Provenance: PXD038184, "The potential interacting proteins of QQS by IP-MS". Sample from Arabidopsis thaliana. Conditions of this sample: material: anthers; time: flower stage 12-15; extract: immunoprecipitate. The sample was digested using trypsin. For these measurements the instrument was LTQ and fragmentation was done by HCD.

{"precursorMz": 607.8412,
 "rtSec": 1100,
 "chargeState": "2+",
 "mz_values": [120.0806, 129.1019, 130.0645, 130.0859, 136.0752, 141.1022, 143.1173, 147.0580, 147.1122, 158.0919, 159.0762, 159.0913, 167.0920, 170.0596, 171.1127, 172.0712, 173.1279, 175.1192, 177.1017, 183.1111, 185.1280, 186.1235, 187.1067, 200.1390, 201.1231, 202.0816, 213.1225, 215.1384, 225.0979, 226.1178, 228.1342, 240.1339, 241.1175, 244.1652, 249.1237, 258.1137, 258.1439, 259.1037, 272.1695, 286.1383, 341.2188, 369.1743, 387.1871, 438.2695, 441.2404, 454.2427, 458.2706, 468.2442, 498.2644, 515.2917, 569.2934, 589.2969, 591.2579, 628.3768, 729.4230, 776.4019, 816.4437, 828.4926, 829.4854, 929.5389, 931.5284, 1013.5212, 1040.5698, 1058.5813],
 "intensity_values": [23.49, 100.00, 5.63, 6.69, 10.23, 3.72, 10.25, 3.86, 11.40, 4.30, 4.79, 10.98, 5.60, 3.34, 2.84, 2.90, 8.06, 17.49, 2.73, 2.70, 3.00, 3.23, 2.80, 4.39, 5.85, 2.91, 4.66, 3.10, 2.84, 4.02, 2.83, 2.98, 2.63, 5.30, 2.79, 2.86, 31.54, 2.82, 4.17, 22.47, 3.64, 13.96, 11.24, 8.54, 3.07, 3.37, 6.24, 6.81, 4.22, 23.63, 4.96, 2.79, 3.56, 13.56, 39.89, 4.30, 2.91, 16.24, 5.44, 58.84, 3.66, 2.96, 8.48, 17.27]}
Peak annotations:
129.1019 a1
929.5389 y9
729.4230 y7
258.1439 a2
515.2917 y5
286.1383 b2
175.1192 y1
1058.5813 y10
828.4926 y8
369.1743 b3-H2O
628.3768 y6
387.1871 b3
143.1173 int LG-CO
173.1279 int TV-CO
468.2442 b4-H2O
458.2706 y4
201.1231 int TV
569.2934 b5-H2O
158.0919 y1-NH3
498.2644 y5-NH3
215.1384 int TL
441.2404 y4-NH3
171.1127 int LG
187.1067 int SV
183.1111 int TV-H2O
Possible sequences:
  [Carbamidomethyl]-VETVTLGPSVR | moderate